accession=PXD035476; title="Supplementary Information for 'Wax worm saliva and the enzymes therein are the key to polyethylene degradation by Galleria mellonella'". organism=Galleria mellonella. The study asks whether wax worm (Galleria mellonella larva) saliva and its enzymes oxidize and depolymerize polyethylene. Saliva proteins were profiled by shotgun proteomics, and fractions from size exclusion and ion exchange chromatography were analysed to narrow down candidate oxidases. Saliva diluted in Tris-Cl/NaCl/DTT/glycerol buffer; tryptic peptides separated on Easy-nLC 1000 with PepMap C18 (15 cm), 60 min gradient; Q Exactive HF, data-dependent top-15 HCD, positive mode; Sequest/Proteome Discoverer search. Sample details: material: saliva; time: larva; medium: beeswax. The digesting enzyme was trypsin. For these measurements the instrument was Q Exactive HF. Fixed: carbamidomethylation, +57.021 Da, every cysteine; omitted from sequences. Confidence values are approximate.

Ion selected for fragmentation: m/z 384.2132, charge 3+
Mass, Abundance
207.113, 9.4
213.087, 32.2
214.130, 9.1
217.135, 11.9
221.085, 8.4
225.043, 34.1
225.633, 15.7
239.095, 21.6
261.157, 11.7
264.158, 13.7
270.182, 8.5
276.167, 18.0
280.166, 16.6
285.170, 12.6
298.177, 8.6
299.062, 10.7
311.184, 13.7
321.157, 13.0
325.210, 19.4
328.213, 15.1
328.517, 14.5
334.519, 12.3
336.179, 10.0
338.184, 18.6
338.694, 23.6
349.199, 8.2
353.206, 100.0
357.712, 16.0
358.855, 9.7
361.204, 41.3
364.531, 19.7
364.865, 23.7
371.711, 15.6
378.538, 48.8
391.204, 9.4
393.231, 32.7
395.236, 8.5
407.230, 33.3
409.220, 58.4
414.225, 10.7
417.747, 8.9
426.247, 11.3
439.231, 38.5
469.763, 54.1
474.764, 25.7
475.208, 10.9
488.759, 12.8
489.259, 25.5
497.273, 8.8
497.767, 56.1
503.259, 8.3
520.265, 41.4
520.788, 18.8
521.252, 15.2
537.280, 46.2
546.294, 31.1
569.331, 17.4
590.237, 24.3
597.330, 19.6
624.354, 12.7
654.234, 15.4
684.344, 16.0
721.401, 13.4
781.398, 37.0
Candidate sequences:
1) RGRPFQAYR	99%
PTMs: none
Formula: C51H79N19O12
Intensity explained: 38%
Bonds covered: 8 of 8
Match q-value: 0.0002
Source protein: Carboxylic ester hydrolase (LOC113509382, A0ABM3MDG1)
Measured neutral mass: 1149.618 Da
Fragment annotation:
  214.130 b_2
  225.633 b_4-NH3^2
  311.184 int GRP
  321.157 y_2-NH3
  338.184 y_2
  353.206 b_3-NH3
  371.711 b_6^2
  378.538 prec-NH3^3
  391.204 y_6^2
  407.230 b_7^2
  409.220 y_3
  488.759 b_8^2
  497.767 y_8^2
  537.280 y_4
  597.330 b_5-NH3
  684.344 y_5
  781.398 y_6